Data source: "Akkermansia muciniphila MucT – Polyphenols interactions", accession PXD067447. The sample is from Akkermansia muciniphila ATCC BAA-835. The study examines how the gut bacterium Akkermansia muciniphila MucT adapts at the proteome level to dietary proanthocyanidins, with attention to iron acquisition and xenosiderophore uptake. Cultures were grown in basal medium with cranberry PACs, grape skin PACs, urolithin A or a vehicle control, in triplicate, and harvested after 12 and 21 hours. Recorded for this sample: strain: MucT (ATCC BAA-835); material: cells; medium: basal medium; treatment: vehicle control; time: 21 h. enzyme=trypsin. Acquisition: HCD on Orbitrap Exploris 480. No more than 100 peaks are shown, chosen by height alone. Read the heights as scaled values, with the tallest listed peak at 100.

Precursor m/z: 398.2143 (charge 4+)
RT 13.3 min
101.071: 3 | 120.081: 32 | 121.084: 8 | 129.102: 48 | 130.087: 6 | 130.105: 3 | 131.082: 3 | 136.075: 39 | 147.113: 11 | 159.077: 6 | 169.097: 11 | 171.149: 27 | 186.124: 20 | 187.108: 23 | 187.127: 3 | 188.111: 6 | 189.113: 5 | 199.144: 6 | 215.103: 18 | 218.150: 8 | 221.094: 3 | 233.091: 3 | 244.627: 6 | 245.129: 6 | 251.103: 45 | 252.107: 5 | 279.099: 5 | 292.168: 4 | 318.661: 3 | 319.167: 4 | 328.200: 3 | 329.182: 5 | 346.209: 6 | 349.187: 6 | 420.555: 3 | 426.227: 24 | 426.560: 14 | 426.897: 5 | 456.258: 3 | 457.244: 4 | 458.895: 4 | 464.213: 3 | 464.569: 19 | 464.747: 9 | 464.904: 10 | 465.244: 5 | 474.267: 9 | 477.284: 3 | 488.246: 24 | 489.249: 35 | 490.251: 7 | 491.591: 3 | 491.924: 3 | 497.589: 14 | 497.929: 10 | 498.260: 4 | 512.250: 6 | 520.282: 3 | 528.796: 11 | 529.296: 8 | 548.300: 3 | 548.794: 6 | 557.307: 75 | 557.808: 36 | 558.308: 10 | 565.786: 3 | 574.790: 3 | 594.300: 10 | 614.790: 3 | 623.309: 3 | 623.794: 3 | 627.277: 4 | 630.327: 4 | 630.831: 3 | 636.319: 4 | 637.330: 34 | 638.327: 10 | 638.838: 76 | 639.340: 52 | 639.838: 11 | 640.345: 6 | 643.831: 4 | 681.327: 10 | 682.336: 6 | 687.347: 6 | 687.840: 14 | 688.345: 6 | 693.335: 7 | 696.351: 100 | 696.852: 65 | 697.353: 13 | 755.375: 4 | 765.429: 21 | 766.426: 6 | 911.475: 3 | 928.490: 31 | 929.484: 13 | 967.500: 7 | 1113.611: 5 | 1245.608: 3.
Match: VVDYGKYKYQQAK
Conf.: 0.99
Modified residues: none
Intensity explained: 79%
Bond coverage: 12 of 12
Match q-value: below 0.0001
Protein's organism: Akkermansia muciniphila
Measured neutral mass: 1588.828 Da
Stretches of unproven order: none
Annotated peaks: 101.071: imm(Q), 129.102: y1-H2O, 130.087: y1-NH3, 130.105: y1-H2O 13C, 136.075: imm(Y), 147.113: y1, 171.149: a2, 186.124: internal GK, 187.108: internal VD-CO, 187.127: internal GK 13C, 188.111: internal VD-CO 13C, 199.144: b2, 215.103: internal VD, 218.150: y2, 221.094: internal YG, 251.103: internal DY-CO, 252.107: internal DY-CO 13C, 279.099: internal DY, 292.168: internal KY, 319.167: y5 2+, 328.200: y3-H2O, 329.182: y3-NH3, 346.209: y3, 349.187: internal YGK, 426.227: y10 3+, 426.560: y10 3+ 13C, 426.897: y10 3+ 13C2, 456.258: y4-H2O, 457.244: y4-NH3, 464.213: internal DYGK, 464.569: y11 3+, 464.747: y7 2+, 464.904: y11 3+ 13C, 474.267: y4, 477.284: internal GKYK, 497.589: y12 3+, 512.250: internal YGKY, 520.282: y8-NH3 2+, 528.796: y8 2+, 529.296: y8 2+ 13C, 548.794: y9-NH3 2+, 557.307: y9 2+, 557.808: y9 2+ 13C, 558.308: y9 2+ 13C2, 630.327: y10-NH3 2+, 630.831: y10-NH3 2+ 13C, 637.330: y5, 638.327: y5 13C, 638.838: y10 2+, 639.340: y10 2+ 13C, 639.838: y10 2+ 13C2, 640.345: y10 2+ 13C3, 687.347: y11-H2O 2+, 687.840: y11-NH3 2+, 688.345: y11-NH3 2+ 13C, 696.351: y11 2+, 696.852: y11 2+ 13C, 697.353: y11 2+ 13C2, 765.429: y6, 766.426: y6 13C, 928.490: y7, 1113.611: y9